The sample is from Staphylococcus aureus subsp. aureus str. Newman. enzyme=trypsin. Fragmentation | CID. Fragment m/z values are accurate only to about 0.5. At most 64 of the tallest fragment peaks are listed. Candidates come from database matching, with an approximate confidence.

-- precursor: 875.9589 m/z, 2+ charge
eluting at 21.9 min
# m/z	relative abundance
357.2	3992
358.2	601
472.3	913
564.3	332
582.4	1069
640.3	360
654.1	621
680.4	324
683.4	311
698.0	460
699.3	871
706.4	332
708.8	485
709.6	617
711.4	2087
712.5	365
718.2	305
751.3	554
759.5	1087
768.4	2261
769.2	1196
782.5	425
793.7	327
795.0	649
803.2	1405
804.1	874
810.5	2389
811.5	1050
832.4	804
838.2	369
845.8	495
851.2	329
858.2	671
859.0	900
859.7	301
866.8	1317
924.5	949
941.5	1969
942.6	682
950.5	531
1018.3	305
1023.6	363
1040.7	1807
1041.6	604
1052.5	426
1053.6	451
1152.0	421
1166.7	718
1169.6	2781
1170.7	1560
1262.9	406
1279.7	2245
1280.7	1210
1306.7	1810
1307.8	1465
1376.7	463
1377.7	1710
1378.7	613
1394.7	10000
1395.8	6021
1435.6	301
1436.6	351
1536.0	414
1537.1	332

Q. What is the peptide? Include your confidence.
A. SKTQHEVNQNIDPLK
Est. probability: 0.99

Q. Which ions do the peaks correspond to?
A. y3 (357.2), y3+i (358.2), y4 (472.3), b5-H2O (564.3), b5 (582.4), a6 (683.4), y6 (699.3), b6 (711.4), b6+i (712.5), y13-H2O^2 (759.5), y13^2 (768.4), a7 (782.5), b14^2 (803.2), b7 or y7-NH3 (810.5), y14^2 (832.4), p-H2O^2 (866.8), b8 (924.5), y8 (941.5), y8+i (942.6), y9-NH3 (1023.6), y9 (1040.7), y9+i (1041.6), b9 (1052.5), b10 (1166.7), y10 (1169.6), y10+i (1170.7), b11 (1279.7), b11+i (1280.7), y11 (1306.7), y11+i (1307.8), b12-H2O (1376.7), b12-NH3 (1377.7), b12-NH3+i (1378.7), b12 (1394.7), b12+i (1395.8)